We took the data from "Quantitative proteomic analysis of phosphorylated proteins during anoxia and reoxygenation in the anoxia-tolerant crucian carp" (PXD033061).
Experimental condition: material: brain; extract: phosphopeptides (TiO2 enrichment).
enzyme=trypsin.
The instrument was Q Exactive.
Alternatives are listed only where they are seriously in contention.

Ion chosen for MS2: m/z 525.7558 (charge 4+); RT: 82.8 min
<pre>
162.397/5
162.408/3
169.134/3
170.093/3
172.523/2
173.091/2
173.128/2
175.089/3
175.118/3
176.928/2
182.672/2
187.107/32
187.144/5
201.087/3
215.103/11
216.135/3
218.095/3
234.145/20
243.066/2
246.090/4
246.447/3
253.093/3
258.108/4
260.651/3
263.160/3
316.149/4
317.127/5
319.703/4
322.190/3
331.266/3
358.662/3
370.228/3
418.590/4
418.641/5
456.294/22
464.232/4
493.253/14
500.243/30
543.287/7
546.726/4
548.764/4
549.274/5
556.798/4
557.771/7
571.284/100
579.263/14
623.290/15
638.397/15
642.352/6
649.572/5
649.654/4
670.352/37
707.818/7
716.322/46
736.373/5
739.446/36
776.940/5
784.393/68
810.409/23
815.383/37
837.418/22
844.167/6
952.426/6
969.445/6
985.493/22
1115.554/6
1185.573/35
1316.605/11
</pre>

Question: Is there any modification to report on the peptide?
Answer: The answer is no.

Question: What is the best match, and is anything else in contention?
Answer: DRVEAVNMAEGIVHDTESK (99%)

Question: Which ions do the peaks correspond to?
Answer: 173.091 (y3-H2O++); 201.087 (internal-EA); 216.135 (y2-H2O); 218.095 (internal-NM-CO); 234.145 (y2); 246.090 (internal-NM); 253.093 (internal-HD); 258.108 (internal-AEG); 317.127 (internal-NMA); 358.662 (y6++); 464.232 (y4); 493.253 (y9++); 500.243 (b4); 543.287 (a5); 548.764 (y10-H2O++); 557.771 (y10++); 571.284 (b5); 579.263 (y5); 642.352 (a6); 670.352 (b6); 716.322 (y6); 784.393 (b7); 815.383 (y7); 969.445 (b9-NH3); 985.493 (y9); 1185.573 (y11); 1316.605 (y12)

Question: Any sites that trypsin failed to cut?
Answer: The missed-cleavage count is 1, with no cut after R2.

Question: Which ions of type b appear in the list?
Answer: b4, b5, b6 and b7.

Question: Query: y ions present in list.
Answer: y2, y4, y5, y6, y7, y9, y10, y11 and y12.